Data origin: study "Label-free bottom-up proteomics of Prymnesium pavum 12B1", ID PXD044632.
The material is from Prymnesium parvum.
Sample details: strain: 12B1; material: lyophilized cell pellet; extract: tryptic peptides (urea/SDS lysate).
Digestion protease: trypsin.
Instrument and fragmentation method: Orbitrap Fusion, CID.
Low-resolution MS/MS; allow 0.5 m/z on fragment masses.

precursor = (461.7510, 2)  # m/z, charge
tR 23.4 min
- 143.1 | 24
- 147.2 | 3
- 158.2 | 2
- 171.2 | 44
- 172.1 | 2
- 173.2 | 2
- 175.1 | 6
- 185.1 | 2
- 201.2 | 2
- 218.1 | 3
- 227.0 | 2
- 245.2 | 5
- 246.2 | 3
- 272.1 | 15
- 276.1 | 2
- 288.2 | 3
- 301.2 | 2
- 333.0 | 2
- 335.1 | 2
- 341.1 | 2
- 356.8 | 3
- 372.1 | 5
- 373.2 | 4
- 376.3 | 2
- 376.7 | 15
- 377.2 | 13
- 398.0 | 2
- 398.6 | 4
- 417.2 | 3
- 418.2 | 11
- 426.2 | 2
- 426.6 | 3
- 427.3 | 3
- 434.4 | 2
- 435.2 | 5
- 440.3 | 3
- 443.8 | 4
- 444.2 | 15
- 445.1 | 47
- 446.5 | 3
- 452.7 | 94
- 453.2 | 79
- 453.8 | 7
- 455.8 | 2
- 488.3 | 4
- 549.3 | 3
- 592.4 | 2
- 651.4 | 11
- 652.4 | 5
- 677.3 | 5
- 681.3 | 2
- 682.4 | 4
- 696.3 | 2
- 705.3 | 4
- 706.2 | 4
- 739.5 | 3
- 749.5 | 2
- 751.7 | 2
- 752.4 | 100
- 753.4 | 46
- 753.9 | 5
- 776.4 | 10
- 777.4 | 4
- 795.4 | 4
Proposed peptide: AVTYNQVK
Confidence: 0.99
Could also be: none in contention
Modified residues: none | Monoisotopic mass: 921.4920 Da | Error: -4.9 ppm | Explained intensity: 57% | Bond coverage: 6 of 7 | Protein: Tryptophan--tRNA ligase, cytoplasmic (AB1Y20_001020, A0AB34KAF0) | Protein positions: 238-245 | Species: Prymnesium parvum | Measured neutral mass: 921.487 Da
What each peak is:
143.1	a2
147.2	y1
171.2	b2
246.2	y2
272.1	b3
376.7	y6^2
417.2	b4-18
435.2	b4
452.7	p-18^2
488.3	y4
549.3	b5
651.4	y5
652.4	y5 isotope
677.3	b6
752.4	y6
753.4	y6 isotope
776.4	b7
777.4	b7 isotope